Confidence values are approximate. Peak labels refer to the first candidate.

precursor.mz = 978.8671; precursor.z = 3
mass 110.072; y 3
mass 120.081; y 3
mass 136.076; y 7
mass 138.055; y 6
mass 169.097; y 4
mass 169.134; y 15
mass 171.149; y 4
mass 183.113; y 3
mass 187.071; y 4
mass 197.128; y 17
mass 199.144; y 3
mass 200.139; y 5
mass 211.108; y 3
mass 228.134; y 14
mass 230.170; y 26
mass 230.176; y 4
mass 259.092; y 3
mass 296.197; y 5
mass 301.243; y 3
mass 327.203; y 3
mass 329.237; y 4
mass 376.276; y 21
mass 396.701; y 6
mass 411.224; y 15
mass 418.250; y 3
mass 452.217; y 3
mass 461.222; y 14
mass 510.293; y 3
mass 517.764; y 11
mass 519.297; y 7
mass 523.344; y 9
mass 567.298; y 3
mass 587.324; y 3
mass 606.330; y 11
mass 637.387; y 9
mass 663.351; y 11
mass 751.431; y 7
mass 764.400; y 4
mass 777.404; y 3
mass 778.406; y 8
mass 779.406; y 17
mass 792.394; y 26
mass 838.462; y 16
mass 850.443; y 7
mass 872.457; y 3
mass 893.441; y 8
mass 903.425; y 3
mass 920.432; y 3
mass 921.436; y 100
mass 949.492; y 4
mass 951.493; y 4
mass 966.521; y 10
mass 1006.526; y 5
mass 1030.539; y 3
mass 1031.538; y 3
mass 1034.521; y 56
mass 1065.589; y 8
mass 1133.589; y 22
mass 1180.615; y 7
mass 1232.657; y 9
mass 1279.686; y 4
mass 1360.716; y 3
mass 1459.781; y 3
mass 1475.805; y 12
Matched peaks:
- 376.276: y1 +K(+229.16)
- 523.344: y2 +F
- 637.387: y3 +N
- 751.431: y4 +N
- 838.462: y5 +S
- 966.521: y6 +Q
- 1065.589: y7 +V
- 1180.615: y8 +D
- 1279.686: y9 +V
- 1475.805: y11 +PV
- 418.250: b2 +(+229.16)-ST
- 519.297: b3 +T
- 606.330: b4 +S
- 663.351: b5 +G
- 792.394: b6 +E
- 921.436: b7 +E
- 1034.521: b8 +L
- 1133.589: b9 +V
- 1232.657: b10 +V
- 1360.716: b11 +Q
- 1459.781: b12 +V
- 411.224: y5-NH3^2
- 949.492: y6-NH3
- 903.425: b7-H2O
- 764.400: a6
- 893.441: a7
- 1006.526: a8
- 169.134: internal VP-CO
- 171.149: internal VV-CO
- 187.071: internal GE
- 197.128: internal VP
- 199.144: internal VV
- 200.139: internal VQ-CO
- 228.134: internal VQ
- 259.092: internal EE
- 296.197: internal VPV
- 327.203: internal VVQ
- 510.293: internal PVVDV
- 120.081: imm F
- 230.170: cleaved tag
First choice: (+229.16)-STTSGEELVVQVPVVDVQSNNFK(+229.16), probability 0.99
Modifications: a TMT 6/10/11-plex tag on the N-terminus and a TMT 6/10/11-plex tag on K23; Chemical formula: C123[13C]8H214N30[15N]2O43; Theoretical neutral mass: 2933.5752 Da; Share of listed intensity explained: 80%; Backbone bonds with an ion: 20 of 22; Protein's organism: Homo sapiens; Neutral mass: 2933.579 Da

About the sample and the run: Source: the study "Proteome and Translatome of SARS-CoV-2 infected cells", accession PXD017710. The sample material stems from Homo sapiens. The sample: run type: fraction series; material: cells; fraction: 4. Digested with trypsin. Spectra were acquired by HCD fragmentation; the instrument was Q Exactive HF.